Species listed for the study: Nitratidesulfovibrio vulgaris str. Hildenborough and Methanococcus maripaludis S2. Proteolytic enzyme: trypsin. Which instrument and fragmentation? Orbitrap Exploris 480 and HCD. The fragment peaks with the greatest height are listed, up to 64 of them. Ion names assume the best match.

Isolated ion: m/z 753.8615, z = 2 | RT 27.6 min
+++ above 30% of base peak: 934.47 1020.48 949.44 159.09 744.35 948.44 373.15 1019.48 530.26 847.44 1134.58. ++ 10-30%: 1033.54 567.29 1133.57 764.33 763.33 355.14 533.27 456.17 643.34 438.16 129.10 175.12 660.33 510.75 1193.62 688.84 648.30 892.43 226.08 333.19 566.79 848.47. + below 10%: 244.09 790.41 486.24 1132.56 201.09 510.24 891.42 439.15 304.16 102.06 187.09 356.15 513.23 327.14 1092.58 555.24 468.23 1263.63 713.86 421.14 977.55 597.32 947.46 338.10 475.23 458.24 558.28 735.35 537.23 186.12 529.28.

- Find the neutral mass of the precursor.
  The calculation (m/z − 1.00728) × 2 returns 1505.708 Da.

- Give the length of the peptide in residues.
  The peptide has 13 residues.

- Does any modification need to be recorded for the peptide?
  No modifications to list.

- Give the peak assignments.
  {"175.12": "y1", "304.16": "y2", "530.26": "y4", "643.34": "y5", "790.41": "y6", "847.44": "y7", "934.47": "y8", "1033.54": "y9", "1134.58": "y10", "1263.63": "y11", "244.09": "b2", "513.23": "y4-NH3", "226.08": "b2-H2O", "456.17": "b4-H2O", "555.24": "b5-H2O", "102.06": "a1", "356.15": "int PEE"}

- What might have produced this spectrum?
  ENETVSGFLPEER
Assignment confidence: 0.99

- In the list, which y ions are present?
  y1, y2, y4, y5, y6, y7, y8, y9, y10 and y11.

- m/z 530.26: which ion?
  For m/z 530.26, the assignment is y4: the last 4 residues (PEER), charge 1+.

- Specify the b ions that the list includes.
  b2.

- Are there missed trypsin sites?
  It has none.